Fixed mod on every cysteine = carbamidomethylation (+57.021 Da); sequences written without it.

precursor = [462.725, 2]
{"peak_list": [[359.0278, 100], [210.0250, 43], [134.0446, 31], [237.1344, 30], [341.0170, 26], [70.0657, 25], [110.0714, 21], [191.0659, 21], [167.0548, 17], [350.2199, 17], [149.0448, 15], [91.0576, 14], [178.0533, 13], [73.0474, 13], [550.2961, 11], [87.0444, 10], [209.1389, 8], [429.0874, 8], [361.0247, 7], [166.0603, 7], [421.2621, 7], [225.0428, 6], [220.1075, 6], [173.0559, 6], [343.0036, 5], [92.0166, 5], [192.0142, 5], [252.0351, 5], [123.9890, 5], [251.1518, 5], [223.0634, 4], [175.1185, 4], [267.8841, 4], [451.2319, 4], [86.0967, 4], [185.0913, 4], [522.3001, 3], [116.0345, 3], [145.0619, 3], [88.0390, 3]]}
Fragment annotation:
134.04: y1
191.07: y2
237.13: b2
350.22: b3
550.30: b5
116.03: y1-H2O
173.06: y2-H2O
209.14: a2
522.30: a5
451.23: internal-HLAE
70.07: imm(P)
86.10: imm(L/I)
88.04: imm(D)
110.07: imm(H)
Assignment: VHLAEPSGD
Posterior probability: 0.99
Molecular formula: C39H61N11O15; Matched intensity: 35%; Bonds covered: 5 of 8; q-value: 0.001; From protein: 14 kDa phosphohistidine phosphatase (Phpt1, Q9DAK9); Location: 26-34; Protein's organism: Mus musculus; Observed mass: 923.435 Da; Cleavage: one end was not made by the enzyme; Order taken from the database: V1-H2, A4-E5, P6-S7

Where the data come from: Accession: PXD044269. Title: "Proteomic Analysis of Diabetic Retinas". Species sampled: Mus musculus. The sample: strain: C57BL/6J; material: retina; extract: global proteome (no glycan enrichment). Enzyme: trypsin. Instrument: LTQ Orbitrap Velos; fragmentation: HCD.